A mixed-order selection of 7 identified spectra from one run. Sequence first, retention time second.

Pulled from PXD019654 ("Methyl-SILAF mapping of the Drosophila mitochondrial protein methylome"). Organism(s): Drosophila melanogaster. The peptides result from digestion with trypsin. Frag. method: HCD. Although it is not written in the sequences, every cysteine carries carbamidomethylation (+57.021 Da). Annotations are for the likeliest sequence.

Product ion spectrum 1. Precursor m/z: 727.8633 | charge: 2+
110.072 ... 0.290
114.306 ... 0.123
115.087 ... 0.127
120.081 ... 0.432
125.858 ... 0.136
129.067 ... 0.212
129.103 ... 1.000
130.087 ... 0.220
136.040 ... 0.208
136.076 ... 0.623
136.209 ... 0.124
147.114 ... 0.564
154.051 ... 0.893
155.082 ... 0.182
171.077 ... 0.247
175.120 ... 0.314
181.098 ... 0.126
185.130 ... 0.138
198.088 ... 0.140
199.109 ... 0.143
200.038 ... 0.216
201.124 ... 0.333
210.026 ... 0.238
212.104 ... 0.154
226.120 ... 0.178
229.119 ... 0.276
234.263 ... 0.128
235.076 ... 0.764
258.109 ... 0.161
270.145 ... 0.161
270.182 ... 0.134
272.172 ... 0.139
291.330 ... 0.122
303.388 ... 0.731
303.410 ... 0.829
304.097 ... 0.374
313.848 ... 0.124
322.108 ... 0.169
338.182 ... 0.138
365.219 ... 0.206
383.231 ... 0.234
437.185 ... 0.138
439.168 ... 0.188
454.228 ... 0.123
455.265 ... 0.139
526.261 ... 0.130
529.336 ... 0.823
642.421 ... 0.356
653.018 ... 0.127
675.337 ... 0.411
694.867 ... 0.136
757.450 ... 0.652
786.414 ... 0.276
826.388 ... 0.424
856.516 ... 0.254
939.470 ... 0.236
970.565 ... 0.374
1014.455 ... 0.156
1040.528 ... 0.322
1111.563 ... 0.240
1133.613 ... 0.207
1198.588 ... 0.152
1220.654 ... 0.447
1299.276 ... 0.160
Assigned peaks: y1 at 147.114, y5 at 529.336, y6 at 642.421, y7 at 757.450, y8 at 856.516, y9 at 970.565, y11 at 1220.654, b2 at 235.076, b3 at 322.108, y1-H2O at 129.103, y1-NH3 at 130.087, b2-CH4SO at 171.077, b3-CH4SO at 258.109, b3-H2O at 304.097, internal PTA at 270.145, internal LPTA at 383.231, imm(Y) at 136.076
Sequences that fit: {"SM[Oxidation]SYNVDLPTAIK": "high, 99%"}
Retention time: 97.2 min

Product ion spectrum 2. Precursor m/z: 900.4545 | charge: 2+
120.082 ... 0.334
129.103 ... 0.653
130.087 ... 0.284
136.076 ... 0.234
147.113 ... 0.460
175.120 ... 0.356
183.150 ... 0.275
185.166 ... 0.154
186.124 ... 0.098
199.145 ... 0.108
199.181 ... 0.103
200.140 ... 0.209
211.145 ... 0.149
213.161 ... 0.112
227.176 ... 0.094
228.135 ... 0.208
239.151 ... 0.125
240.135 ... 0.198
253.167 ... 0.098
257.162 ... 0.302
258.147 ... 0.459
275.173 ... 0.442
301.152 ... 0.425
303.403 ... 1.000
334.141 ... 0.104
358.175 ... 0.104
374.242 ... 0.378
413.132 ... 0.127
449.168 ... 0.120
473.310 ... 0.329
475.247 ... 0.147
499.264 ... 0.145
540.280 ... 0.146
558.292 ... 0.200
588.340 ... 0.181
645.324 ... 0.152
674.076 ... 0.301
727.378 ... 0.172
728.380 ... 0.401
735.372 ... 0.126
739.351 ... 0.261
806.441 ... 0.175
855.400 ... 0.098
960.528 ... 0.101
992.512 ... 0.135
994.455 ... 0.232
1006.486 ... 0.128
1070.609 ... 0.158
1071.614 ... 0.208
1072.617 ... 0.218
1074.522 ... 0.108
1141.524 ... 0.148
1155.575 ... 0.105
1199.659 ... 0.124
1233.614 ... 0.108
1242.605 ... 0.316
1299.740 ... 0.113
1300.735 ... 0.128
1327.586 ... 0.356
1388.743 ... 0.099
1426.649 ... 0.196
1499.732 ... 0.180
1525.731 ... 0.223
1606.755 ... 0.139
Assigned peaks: y1 at 147.113, y2 at 275.173, y3 at 374.242, y4 at 473.310, y5 at 588.340, y7 at 806.441, y9 at 992.512, y10 at 1155.575, y11 at 1242.605, y14 at 1499.732, b2 at 186.124, b3 at 301.152, b4 at 358.175, b6 at 558.292, b7 at 645.324, b10 at 994.455, b11 at 1141.524, b13 at 1327.586, b14 at 1426.649, b15 at 1525.731, y1-H2O at 129.103, y1-NH3 at 130.087, y2-H2O at 257.162, y2-NH3 at 258.147, b6-H2O at 540.280, internal VV at 199.145, internal VQ-CO at 200.140, internal VQ at 228.135, internal ADF at 334.141, internal DFAD at 449.168, imm(F) at 120.082, imm(Y) at 136.076
Sequences that fit: {"KGN[Deamidated]GTVSYADFADVVQK": "high, 99%"}
Retention time: 103.2 min

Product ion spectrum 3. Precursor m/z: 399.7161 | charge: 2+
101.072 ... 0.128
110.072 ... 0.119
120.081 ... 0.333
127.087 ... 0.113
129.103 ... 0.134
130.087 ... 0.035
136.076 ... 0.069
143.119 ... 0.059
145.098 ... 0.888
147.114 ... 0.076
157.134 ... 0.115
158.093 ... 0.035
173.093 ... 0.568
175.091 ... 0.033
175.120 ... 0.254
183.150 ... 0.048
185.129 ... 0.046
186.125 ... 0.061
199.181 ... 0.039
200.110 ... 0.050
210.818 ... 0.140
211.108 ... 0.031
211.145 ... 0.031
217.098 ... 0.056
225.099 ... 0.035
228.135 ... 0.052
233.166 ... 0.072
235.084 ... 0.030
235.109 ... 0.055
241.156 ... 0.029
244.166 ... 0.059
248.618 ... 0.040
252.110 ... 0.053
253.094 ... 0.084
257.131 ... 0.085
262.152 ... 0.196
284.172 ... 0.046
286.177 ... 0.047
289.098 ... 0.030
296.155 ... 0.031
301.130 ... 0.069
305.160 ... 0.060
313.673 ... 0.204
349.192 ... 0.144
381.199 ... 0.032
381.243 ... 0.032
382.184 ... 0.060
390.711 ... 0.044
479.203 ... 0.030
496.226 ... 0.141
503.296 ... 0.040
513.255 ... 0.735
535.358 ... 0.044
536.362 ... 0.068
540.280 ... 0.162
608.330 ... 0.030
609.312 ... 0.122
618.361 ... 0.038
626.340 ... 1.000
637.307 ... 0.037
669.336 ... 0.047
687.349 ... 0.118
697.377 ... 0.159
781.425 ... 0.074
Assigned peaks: y1 at 175.120, y2 at 262.152, y4 at 513.255, y4(2+) at 257.131, y5 at 626.340, y5(2+) at 313.673, y6 at 697.377, y6(2+) at 349.192, b2 at 173.093, b3 at 286.177, y1-NH3 at 158.093, y3-H2O at 381.199, y3-NH3 at 382.184, y4-NH3 at 496.226, y4-NH3(2+) at 248.618, y5-H2O at 608.330, y5-NH3 at 609.312, y5-NH3(2+) at 305.160, a2 at 145.098, precursor-H2O(2+) at 390.711, internal AL-CO at 157.134, internal AL at 185.129, internal HS at 225.099, internal LN at 228.135, internal NH at 252.110, imm(H) at 110.072
Sequences that fit: {"TALNHSR": "fairly high, 95%"}
Retention time: 68.6 min

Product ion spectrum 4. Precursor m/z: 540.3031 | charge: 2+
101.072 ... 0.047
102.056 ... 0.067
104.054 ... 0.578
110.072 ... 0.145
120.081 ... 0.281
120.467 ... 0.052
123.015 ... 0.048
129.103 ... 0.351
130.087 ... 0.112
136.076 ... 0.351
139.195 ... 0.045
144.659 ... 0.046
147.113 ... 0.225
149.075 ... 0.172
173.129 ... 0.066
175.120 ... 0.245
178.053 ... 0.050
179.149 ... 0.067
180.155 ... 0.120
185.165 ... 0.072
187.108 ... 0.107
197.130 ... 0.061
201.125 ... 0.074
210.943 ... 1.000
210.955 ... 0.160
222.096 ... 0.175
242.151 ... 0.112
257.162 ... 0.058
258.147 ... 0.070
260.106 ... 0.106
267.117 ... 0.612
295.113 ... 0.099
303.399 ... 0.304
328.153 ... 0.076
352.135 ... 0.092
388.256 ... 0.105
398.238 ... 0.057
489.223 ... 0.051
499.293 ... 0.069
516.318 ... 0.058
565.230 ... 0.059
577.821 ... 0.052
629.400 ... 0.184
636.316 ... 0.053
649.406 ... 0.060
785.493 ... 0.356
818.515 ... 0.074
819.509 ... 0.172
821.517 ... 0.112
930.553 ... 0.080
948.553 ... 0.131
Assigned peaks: y1 at 147.113, y3 at 388.256, y4 at 516.318, y5 at 629.400, y7 at 785.493, y8 at 948.553, b2 at 295.113, b3 at 352.135, y1-H2O at 129.103, y1-NH3 at 130.087, y2-H2O at 257.162, y2-NH3 at 258.147, y4-NH3 at 499.293, a2 at 267.117, imm(Q) at 101.072, imm(M) at 104.054, imm(Y) at 136.076
Sequences that fit: {"MYGVLQLQK": "high, 99%"}
Retention time: 95.7 min

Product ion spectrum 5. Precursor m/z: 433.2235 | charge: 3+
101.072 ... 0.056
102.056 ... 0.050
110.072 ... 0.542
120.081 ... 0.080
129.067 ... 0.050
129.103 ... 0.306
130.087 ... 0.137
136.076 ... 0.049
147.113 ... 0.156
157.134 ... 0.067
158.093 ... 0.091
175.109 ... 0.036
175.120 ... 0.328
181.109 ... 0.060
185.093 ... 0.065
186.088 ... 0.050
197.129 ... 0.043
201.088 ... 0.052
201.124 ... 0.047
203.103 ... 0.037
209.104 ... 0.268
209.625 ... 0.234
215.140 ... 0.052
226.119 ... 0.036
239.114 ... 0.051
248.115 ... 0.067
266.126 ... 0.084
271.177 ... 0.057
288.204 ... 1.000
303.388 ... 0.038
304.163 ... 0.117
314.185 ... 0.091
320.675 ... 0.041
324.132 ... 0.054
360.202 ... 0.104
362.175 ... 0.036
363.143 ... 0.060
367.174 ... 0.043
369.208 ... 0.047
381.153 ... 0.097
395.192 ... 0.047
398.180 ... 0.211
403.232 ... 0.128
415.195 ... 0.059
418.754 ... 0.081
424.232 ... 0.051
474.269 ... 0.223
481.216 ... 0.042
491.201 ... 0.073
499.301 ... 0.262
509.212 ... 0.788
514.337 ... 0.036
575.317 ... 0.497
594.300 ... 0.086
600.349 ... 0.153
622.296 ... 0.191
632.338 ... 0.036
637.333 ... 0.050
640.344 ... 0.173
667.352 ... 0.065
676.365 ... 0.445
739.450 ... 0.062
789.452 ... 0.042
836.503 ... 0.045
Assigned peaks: y1 at 175.120, y2 at 288.204, y3 at 403.232, y4 at 474.269, y5 at 575.317, y6 at 676.365, y7 at 789.452, b2 at 209.104, b3 at 324.132, b4 at 381.153, b5 at 509.212, b6 at 622.296, b7(2+) at 362.175, y1-NH3 at 158.093, y2-NH3 at 271.177, b4-H2O at 363.143, b5-H2O at 491.201, a2 at 181.109, a5 at 481.216, a6 at 594.300, internal TT-CO at 175.109, internal TT-H2O at 185.093, internal GQ at 186.088, internal IT-H2O at 197.129, internal TT at 203.103, internal IT at 215.140, imm(Q) at 101.072, imm(H) at 110.072
Sequences that fit: {"HAN[Deamidated]GQITTADLR": "high, 99%"}
Retention time: 63.3 min

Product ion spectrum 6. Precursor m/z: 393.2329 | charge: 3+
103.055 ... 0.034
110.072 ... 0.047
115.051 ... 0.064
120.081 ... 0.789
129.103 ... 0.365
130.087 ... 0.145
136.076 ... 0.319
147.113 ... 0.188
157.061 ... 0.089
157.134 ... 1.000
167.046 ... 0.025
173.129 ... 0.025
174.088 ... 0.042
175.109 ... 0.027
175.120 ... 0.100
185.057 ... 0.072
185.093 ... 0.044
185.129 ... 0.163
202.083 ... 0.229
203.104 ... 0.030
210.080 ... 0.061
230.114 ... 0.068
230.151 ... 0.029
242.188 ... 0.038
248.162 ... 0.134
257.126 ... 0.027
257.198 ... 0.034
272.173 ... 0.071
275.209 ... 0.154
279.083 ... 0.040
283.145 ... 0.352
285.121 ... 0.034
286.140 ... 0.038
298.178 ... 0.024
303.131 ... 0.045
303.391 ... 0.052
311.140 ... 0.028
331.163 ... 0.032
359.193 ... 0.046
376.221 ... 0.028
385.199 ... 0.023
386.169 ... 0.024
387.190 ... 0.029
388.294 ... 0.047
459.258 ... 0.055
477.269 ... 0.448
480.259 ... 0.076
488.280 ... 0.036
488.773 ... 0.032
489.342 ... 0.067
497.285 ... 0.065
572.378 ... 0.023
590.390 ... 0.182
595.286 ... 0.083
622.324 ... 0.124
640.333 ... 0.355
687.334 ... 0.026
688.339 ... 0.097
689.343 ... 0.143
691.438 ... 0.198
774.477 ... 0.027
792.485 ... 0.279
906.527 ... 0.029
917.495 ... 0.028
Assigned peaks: y1 at 147.113, y2 at 275.209, y3 at 388.294, y4 at 489.342, y5 at 590.390, y6 at 691.438, y7 at 792.485, y8 at 906.527, y9(2+) at 497.285, b2 at 185.129, b7 at 689.343, y1-H2O at 129.103, y1-NH3 at 130.087, y2-H2O at 257.198, y5-H2O at 572.378, y7-H2O at 774.477, y9-H2O(2+) at 488.280, y9-NH3(2+) at 488.773, a2 at 157.134, internal SNT-H2O at 285.121, internal SNT at 303.131
Sequences that fit: {"AISNTTTTIKK": "high, 99%"}
Retention time: 45.6 min

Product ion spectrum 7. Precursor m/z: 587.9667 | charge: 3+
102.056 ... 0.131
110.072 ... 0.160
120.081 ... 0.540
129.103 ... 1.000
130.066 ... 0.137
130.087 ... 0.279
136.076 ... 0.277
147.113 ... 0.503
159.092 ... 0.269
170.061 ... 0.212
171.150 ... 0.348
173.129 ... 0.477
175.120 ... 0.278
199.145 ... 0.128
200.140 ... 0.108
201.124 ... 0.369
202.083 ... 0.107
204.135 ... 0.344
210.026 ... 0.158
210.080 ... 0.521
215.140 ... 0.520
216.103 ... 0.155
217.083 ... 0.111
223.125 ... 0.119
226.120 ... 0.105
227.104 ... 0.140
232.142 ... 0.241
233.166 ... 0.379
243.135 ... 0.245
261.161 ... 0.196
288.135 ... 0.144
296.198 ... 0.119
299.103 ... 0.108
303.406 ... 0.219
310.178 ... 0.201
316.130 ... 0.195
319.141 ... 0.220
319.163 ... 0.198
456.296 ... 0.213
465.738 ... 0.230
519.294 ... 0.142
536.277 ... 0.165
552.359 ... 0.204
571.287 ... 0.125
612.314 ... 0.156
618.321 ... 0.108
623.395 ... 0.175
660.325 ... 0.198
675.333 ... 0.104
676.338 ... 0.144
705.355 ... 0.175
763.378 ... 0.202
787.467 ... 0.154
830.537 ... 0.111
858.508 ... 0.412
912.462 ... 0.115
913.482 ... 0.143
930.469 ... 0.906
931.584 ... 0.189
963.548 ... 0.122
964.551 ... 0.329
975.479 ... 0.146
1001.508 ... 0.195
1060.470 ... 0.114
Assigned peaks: y1 at 147.113, y2 at 204.135, y3 at 319.163, y6 at 618.321, y7 at 705.355, y9 at 930.469, y9(2+) at 465.738, y10 at 1001.508, y13(2+) at 660.325, b2 at 201.124, y1-H2O at 129.103, y1-NH3 at 130.087, b3-H2O at 296.198, a2 at 173.129, internal GNF at 319.141, internal PQSGNK at 612.314, imm(E) at 102.056, imm(F) at 120.081
Sequences that fit: {"LSLEGNFAPQSGNKN[Deamidated]GK": "high, 98%"}
Retention time: 83.1 min